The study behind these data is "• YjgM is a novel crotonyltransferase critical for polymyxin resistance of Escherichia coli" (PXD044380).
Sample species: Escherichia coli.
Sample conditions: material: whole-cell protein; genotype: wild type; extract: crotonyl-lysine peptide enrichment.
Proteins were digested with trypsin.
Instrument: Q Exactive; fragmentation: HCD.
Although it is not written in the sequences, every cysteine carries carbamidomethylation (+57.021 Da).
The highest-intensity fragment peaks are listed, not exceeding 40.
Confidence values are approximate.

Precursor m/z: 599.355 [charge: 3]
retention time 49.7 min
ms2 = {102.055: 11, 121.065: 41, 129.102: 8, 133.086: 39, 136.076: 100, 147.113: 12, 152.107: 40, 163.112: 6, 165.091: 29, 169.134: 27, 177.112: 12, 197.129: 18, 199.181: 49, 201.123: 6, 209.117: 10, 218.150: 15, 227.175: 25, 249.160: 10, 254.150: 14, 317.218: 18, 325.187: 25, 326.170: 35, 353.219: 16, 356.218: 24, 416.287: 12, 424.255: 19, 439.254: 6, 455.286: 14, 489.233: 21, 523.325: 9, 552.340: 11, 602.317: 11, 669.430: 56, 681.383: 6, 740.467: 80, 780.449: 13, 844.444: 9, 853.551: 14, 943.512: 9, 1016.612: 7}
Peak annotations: {"147.11": "y1 +K", "218.15": "y2 +A", "317.22": "y3 +V", "416.29": "y4 +V", "669.43": "y6 +GK[Crotonyl]", "740.47": "y7 +A", "853.55": "y8 +I", "1016.61": "y9 +Y", "227.18": "b2 +LI", "356.22": "b3 +E", "455.29": "b4 +V", "552.34": "b5 +P", "780.45": "b7 +VE", "943.51": "b8 +Y", "129.10": "y1-H2O", "201.12": "y2-NH3", "199.18": "a2", "169.13": "internal VP-CO", "197.13": "internal VP", "254.15": "internal GK[Crotonyl]", "325.19": "internal AGK[Crotonyl]", "326.17": "internal EVP", "353.22": "internal GK[Crotonyl]V", "424.26": "internal AGK[Crotonyl]V", "439.25": "internal IEVP", "489.23": "internal PVEY", "602.32": "internal PVEYI", "102.06": "immonium E", "136.08": "immonium Y"}
Best hit: LIEVPVEYIAGK[Crotonyl]VVAK
Probability correct: 0.99
Competing matches: none close
Mods: crotonylation on K12
Calculated mass: 1795.0495 Da
Share of listed intensity explained: 76%
Cleavages seen: 12 of 15
Source protein: DNA-directed RNA polymerase subunit beta (rpoB, P0A8V4)
Residues: 284-299
Precursor neutral mass: 1795.043 Da